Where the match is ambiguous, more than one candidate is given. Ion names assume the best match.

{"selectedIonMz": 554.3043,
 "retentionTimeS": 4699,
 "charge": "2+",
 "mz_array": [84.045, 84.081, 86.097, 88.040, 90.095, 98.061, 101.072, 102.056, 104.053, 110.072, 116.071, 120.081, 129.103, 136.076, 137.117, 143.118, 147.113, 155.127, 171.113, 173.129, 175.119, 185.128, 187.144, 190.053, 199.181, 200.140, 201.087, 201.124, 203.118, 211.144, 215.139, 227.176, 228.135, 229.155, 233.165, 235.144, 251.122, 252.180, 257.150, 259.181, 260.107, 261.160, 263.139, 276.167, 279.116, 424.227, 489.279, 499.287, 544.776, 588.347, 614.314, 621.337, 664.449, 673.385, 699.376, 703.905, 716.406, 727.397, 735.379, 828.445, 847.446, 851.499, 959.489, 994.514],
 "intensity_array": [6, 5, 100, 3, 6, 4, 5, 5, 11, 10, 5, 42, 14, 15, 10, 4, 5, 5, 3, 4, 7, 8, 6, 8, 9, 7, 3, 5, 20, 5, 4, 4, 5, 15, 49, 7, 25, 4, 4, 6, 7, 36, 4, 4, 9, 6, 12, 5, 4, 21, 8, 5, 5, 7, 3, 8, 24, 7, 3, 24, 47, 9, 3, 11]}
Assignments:
86.097 → immonium L/I
233.165 → a(2)+
847.446 → y(7)+
120.081 → immonium F
261.160 → b(2)+
251.122 → internal FM-CO
716.406 → y(6)+
588.347 → y(5)+
489.279 → y(4)+
994.514 → y(8)+
104.053 → immonium M
279.116 → internal FM
200.140 → internal QV-CO
260.107 → internal MQ
175.119 → y(1)+
424.227 → y(7)++
84.045 → immonium Q-NH3
228.135 → internal QV
101.072 → immonium Q
201.124 → internal VT
276.167 → y(2)+
173.129 → internal VT-CO
699.376 → y(6)-NH3+
Best candidate: IFMQVNVTR
Est. probability: 99%
Other possibilities: none close
Mods: none
Elemental formula: C49H82N14O13S
Error: +3.1 ppm
Intensity explained: 61%
Bond coverage: 7 of 8
From protein: Probable ATP-dependent RNA helicase Dbp45A (Dbp45A, Q07886)
Position in protein: 388-396
Measured neutral mass: 1106.594 Da

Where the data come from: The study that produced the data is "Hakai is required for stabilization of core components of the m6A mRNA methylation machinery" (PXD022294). The biological material was derived from Drosophila melanogaster. Recorded for this sample: strain: S2R+; material: cells; silac mix: Hakai knockdown (heavy) vs lacZ control knockdown (light), forward. Digestion was done with trypsin. Note that the data were acquired on Q Exactive Plus with HCD fragmentation.